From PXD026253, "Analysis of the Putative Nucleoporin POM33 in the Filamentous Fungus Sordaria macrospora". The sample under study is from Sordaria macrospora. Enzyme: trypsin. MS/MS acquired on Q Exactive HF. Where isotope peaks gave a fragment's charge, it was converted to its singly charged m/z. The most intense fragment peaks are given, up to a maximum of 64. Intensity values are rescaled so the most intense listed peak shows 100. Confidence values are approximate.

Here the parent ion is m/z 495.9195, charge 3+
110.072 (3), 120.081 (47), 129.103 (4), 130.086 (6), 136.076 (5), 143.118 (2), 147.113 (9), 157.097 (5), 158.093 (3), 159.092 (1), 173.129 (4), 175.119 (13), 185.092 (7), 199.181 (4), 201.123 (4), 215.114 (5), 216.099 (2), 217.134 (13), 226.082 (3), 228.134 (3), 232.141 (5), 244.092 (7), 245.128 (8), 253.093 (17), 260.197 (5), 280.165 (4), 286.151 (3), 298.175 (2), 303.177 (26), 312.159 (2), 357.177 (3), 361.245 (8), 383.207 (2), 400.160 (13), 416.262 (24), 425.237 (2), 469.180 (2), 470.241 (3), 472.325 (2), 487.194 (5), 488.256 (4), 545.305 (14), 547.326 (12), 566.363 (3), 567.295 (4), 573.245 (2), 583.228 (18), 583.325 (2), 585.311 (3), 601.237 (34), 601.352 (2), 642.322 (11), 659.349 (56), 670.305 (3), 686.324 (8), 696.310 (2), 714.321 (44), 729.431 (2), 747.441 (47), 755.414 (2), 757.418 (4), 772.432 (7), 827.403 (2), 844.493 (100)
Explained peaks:
110.072 imm H
120.081 imm F
158.093 y1-NH3
175.119 y1
215.114 y2-NH3
216.099 internal-NE-CO
226.082 internal-NE-H2O
228.134 internal-NI
232.141 y2
244.092 internal-NE
253.093 b2
286.151 y3-NH3
303.177 y3
357.177 internal-LNE
400.160 b3
416.262 y4
469.180 b4-H2O
487.194 b4
545.305 y5
573.245 a5
583.228 b5-H2O
601.237 b5
642.322 y6-NH3
659.349 y6
686.324 a6
696.310 b6-H2O
714.321 b6
772.432 y7
827.403 b7
Sequence: DHFSNILNEIAGR
Certainty: 99%
Competing matches: none
Modified residues: none
Precursor error: -0.3 ppm
Matched intensity: 57%
Bond coverage: 11 of 12
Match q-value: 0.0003
Source protein: Uncharacterized protein (SMACR_02856, A0A8S8ZPR3)
Position in protein: 464-476
Organism: Sordaria macrospora
Residues the ladder does not order: D1-H2